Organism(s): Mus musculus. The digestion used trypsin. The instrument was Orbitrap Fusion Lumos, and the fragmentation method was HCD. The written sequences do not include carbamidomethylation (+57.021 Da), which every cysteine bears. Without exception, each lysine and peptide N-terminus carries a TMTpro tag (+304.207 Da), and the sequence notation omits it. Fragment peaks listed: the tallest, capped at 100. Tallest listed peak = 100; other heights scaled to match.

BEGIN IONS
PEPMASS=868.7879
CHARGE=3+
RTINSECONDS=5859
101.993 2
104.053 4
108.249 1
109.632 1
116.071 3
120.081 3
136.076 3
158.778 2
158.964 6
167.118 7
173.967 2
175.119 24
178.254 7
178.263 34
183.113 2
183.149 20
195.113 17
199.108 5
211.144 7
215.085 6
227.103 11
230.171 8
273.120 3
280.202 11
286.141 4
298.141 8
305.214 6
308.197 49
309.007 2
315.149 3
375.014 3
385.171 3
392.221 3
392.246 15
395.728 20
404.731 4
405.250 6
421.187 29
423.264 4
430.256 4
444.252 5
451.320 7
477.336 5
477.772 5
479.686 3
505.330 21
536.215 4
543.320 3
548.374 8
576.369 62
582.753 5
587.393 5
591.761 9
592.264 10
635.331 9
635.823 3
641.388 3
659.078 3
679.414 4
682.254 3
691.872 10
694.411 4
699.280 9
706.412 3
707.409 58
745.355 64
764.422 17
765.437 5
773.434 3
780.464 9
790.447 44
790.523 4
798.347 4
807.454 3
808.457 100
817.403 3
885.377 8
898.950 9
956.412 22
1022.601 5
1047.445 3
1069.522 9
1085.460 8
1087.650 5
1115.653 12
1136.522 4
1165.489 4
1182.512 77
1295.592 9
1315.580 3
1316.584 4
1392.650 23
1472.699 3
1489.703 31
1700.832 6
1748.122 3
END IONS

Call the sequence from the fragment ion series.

The precursor m/z of 868.7879 at charge 3+ translates to a neutral mass of 2603.342 Da.

y ions in order from the C-terminus, measured from water plus a proton (19.018):
y1 175.119: +156.101 = R
y3 421.187: +246.068 = a gap (could be D + M, in either order)
y4 536.215: +115.028 = D
y5 699.280: +163.065 = Y
y6 798.347: +99.067 = V
y7 885.377: +87.030 = S
y8 956.412: +71.035 = A
y9 1085.460: +129.048 = E
y10 1182.512: +97.052 = P
y11 1295.592: +113.080 = L/I
y12 1392.650: +97.058 = P
y13 1489.703: +97.053 = P
The gap from the last y ion to the whole peptide (MH+) is 1114.65, which corresponds to a gap that this step does not resolve

Stepping through the b ions from the N-terminus, beginning from a proton (1.007):
b1 392.246: +391.239 = S with the terminal +304.21
b2 505.330: +113.084 = L/I
b3 576.369: +71.039 = A
b4 707.409: +131.040 = M
b5 808.457: +101.048 = T
b 1115.653: +307.196 = a gap that this step does not resolve

Together the steps give SLAMT<gap 307.196>PPLPEASVYD<gap 246.068>R, with each open stretch written as its mass. Mass does not tell L from I, so L stands for either.

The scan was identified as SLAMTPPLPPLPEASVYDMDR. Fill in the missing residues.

Gap 307.196 -> PPL (307.190)
Gap 246.068 -> MD (246.067)
Peptide mass: 2603.330 Da (calculated).

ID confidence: very strong
Interpreted peaks: 104.05 (imm. M), 136.08 (imm. Y), 167.12 (int(PP-CO)), 175.12 (y1), 183.15 (int(PL-CO)), 195.11 (int(PP)), 199.11 (int(TP)), 211.14 (int(PL)), 227.10 (int(PE)), 273.12 (y2-NH3), 298.14 (int(PEA)), 305.21 (tag ion), 308.20 (int(PPL)), 385.17 (int(PEAS)), 392.25 (b1), 405.25 (int(PPLP)), 421.19 (y3), 477.34 (a2), 505.33 (b2), 536.22 (y4), 548.37 (a3), 576.37 (b3), 582.75 (y10-H2O²⁺), 591.76 (y10²⁺), 592.26 (y10²⁺ 13C), 679.41 (a4), 682.25 (y5-NH3), 699.28 (y5), 707.41 (b4), 745.36 (y13²⁺), 780.46 (a5), 790.45 (b5-H2O), 798.35 (y6), 808.46 (b5), 885.38 (y7), 898.95 (y16²⁺), 956.41 (y8), 1085.46 (y9), 1087.65 (a8), 1115.65 (b8), 1165.49 (y10-NH3), 1182.51 (y10), 1295.59 (y11), 1392.65 (y12), 1489.70 (y13)